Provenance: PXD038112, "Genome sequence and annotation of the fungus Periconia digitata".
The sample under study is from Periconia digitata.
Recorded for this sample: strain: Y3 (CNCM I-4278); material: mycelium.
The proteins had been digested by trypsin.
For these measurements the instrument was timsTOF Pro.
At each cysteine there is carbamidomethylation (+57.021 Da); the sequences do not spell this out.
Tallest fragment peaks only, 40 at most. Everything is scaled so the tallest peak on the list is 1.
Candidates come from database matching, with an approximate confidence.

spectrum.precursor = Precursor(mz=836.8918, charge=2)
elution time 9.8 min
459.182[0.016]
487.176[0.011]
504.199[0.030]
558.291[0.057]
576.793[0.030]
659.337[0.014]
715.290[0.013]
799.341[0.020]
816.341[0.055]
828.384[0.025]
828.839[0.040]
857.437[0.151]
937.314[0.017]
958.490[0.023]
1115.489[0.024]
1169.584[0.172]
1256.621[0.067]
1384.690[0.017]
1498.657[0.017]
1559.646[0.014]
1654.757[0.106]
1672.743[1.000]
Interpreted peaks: y5+ 558.291, y6+ 659.337, y8+ 857.437, y9+ 958.490, y11+ 1169.584, y12+ 1256.621, y14+ 1384.690, b6+ 504.199, b8+ 715.290, b9+ 816.341, b12+ 1115.489, b16+ 1498.657, y11-NH3++ 576.793, b6-NH3+ 487.176, prec-NH3++ 828.384
Possible sequences:
1) SSNGASPNTPTTPQSAR, near certain, 99%
Elemental formula: C66H109N23O28
Theoretical neutral mass: 1671.7812 Da
Error: -7.3 ppm
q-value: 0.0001
From protein: non-specific serine/threonine protein kinase (PDIGIT_LOCUS1592, A0A9W4U540)
Observed mass: 1671.769 Da
Order taken from the database: S1-N3, G4-A5, P7-N8, P10-T11, P13-A16